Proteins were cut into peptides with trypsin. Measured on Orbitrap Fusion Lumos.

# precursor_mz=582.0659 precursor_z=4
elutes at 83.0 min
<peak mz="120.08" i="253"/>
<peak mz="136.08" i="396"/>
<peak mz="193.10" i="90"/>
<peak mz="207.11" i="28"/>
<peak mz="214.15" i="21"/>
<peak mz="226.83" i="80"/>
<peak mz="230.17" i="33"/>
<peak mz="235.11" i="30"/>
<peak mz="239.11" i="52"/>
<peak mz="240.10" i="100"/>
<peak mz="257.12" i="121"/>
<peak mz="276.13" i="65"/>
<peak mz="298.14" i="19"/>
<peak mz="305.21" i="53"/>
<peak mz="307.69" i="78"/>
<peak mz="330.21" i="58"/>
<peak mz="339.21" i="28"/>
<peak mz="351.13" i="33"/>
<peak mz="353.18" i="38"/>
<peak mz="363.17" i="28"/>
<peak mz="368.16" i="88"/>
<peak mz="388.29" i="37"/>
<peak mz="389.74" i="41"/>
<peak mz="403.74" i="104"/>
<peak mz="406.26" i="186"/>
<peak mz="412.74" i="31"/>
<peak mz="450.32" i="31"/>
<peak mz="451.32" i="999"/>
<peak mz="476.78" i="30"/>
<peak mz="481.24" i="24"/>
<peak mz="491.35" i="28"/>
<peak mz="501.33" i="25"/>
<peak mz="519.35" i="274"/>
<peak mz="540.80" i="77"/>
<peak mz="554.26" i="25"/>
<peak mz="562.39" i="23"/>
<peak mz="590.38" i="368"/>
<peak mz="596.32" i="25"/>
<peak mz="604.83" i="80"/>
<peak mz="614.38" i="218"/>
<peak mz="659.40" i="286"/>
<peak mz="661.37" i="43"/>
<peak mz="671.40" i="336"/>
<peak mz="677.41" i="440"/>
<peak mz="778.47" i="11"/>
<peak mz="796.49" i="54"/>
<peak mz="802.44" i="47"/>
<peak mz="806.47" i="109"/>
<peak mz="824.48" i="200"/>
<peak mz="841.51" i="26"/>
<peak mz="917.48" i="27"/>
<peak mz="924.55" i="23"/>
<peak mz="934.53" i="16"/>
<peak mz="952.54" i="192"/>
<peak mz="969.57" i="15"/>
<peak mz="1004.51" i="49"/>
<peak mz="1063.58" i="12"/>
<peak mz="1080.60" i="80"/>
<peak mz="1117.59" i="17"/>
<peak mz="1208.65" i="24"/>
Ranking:
#1 [TMTpro]-TIASFQQQLSDMGYK[TMTpro] (secure, 99%)
PTMs: a TMTpro tag on the N-terminus and a TMTpro tag on K15
Theoretical neutral mass: 2324.2332 Da
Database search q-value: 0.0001
Precursor neutral mass: 2324.234 Da
Peaks accounted for: [(120.08, "immonium F"), (136.08, "immonium Y"), (207.11, "int(SF-CO)"), (235.11, "int(SF)"), (257.12, "int(QQ)"), (276.13, "int(FQ)"), (305.21, "cleaved tag"), (307.69, "y2(2+)"), (363.17, "int(SFQ)"), (406.26, "b1"), (451.32, "y1"), (491.35, "a2"), (501.33, "b2-H2O"), (519.35, "b2"), (562.39, "a3"), (590.38, "b3"), (614.38, "y2"), (659.40, "b4-H2O"), (671.40, "y3"), (677.41, "b4"), (796.49, "a5"), (802.44, "y4"), (806.47, "b5-H2O"), (824.48, "b5"), (917.48, "y5"), (924.55, "a6"), (934.53, "b6-H2O"), (952.54, "b6"), (1004.51, "y6"), (1063.58, "b7-NH3"), (1080.60, "b7"), (1117.59, "y7")]